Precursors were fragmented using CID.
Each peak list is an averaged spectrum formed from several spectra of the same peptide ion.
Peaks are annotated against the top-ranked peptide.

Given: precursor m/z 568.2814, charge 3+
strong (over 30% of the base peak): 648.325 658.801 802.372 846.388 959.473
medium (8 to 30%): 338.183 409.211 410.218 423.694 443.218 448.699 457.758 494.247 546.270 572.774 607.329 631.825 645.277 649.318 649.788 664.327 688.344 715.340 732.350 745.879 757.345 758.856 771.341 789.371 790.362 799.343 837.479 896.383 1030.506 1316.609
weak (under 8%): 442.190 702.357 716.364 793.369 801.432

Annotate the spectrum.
[(338.183, "y2 +YR"), (409.211, "y3 +A"), (546.270, "y4 +H"), (732.350, "y5 +W"), (789.371, "y6 +G"), (846.388, "y7 +G"), (423.694, "y7^2+"), (959.473, "y8 +L"), (1030.506, "y9 +A"), (572.774, "y10^2+ +N"), (1316.609, "y12 +GD"), (658.801, "y12^2+"), (715.340, "y13^2+ +I"), (758.856, "y14^2+ +S"), (802.372, "y15^2+ +S"), (649.788, "y12-H2O^2+"), (793.369, "y15-H2O^2+"), (790.362, "y6 13C")]

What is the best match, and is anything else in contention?
#1 VSSIGDNALGGWHAYR	99%

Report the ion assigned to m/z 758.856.
The peak at m/z 758.856 is the ion y14^2+, which here means the last 14 residues (SIGDNALGGWHAYR), charge 2+.